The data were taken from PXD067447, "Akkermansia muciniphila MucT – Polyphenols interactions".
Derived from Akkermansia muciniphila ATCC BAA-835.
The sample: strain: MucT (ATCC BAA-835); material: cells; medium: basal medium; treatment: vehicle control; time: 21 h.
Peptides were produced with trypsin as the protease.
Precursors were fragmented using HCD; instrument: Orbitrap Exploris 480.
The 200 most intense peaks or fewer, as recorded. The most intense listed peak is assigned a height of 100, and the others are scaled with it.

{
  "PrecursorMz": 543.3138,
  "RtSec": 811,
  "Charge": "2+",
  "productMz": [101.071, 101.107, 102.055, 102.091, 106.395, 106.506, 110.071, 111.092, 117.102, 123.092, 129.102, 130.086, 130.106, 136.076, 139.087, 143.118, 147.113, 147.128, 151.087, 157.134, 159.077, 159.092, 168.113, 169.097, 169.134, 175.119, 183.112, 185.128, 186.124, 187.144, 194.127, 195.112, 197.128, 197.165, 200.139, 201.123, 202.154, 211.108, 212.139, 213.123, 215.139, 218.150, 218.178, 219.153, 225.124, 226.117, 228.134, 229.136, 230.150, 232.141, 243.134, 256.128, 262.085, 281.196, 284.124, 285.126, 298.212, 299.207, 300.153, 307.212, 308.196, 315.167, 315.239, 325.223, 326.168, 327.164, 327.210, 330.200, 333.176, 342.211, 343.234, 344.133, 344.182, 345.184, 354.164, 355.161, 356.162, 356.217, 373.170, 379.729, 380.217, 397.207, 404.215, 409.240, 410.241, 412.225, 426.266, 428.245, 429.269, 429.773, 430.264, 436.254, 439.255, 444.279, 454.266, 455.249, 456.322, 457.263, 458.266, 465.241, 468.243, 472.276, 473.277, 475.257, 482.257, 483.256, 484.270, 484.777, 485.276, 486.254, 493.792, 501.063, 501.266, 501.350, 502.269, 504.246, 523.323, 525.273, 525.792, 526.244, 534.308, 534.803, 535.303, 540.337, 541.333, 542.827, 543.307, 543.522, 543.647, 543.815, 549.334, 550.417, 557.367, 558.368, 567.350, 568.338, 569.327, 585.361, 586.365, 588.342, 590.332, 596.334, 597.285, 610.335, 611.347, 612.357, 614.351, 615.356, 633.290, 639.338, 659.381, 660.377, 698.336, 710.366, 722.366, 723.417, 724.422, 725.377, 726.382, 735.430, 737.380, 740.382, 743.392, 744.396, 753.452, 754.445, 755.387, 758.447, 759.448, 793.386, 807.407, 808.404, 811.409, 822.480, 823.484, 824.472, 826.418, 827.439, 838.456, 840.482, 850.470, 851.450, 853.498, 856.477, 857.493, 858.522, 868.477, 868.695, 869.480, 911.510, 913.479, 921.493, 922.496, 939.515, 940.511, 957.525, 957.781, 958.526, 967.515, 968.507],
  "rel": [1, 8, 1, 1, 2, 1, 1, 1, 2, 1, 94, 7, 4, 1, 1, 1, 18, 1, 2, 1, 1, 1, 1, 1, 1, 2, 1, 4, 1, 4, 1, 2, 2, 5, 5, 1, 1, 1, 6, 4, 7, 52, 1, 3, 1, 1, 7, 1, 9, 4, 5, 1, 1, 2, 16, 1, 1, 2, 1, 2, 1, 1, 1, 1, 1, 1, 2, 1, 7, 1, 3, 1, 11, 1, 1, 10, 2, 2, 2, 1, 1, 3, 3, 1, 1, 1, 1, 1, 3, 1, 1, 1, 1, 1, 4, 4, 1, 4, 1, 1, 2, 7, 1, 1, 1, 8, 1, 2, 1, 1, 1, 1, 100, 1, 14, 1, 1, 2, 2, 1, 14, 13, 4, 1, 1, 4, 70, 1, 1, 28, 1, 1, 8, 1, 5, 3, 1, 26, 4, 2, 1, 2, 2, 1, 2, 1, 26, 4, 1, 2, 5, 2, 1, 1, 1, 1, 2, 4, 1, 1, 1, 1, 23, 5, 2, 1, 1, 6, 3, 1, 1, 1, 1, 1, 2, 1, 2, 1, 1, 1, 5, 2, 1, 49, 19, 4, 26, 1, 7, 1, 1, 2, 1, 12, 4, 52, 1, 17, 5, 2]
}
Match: KTLEIPADAK
Certainty: firm, 99%
Error: +0.2 ppm
Share of listed intensity explained: 72%
Bond coverage: 9 of 9
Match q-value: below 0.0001
Protein's organism: Akkermansia muciniphila
Neutral mass: 1084.613 Da
Marked peaks: y5 (501.266) | y1-H2O (129.102) | y2 (218.150) | y9 (957.525) | y8 (856.477) | y6 (614.351) | b5 (585.361) | b8 (868.477) | y7 (743.392) | y1 (147.113) | y9 13C (958.526) | int PAD (284.124) | p-H2O 2+ (534.308) | y5 13C (502.269) | p-NH3 2+ (534.803) | b9 (939.515) | int TLE (344.182) | int PADA (355.161) | b2 (230.150) | a1 (101.107) | a5 (557.367) | y5-H2O (483.256) | y3 (333.176) | y1-NH3 (130.086) | b4 (472.276) | b8 13C (869.480) | int TL (215.139) | b2-H2O (212.139) | b5-H2O (567.350) | b8-H2O (850.470) | int LE (243.134) | y2-H2O (200.139) | y7 13C (744.396) | int TL-CO (187.144) | b5 13C (586.365) | b2-NH3 (213.123) | y7-H2O (725.377) | int TLEI (457.263) | b4-NH3 (455.249) | y6 13C (615.356) | b9 13C (940.511) | p-NH3 2+ 13C (535.303) | y1-H2O 13C (130.106) | b4-H2O (454.266) | b3 (343.234) | b5-NH3 (568.338) | y4 (404.215) | int IPAD (397.207) | y2 13C (219.153) | b7 (753.452) | int LEI (356.217) | int TL-H2O (197.128) | b8-NH3 (851.450) | y6-H2O (596.334) | int PADA 13C (356.162) | int PA (169.097) | a4 (444.279) | int TLE 13C (345.184) | y2-NH3 (201.123) | b3-H2O (325.223) | int TLE-H2O (326.168) | a3 (315.239) | y3-H2O (315.167) | a8 (840.482) | a5 13C (558.368) | int TLEI 13C (458.266) | int LE-H2O (225.124) | y7-H2O 13C (726.382) | b4 13C (473.277) | int PAD 13C (285.126) | E immonium (102.055) | a2 (202.154)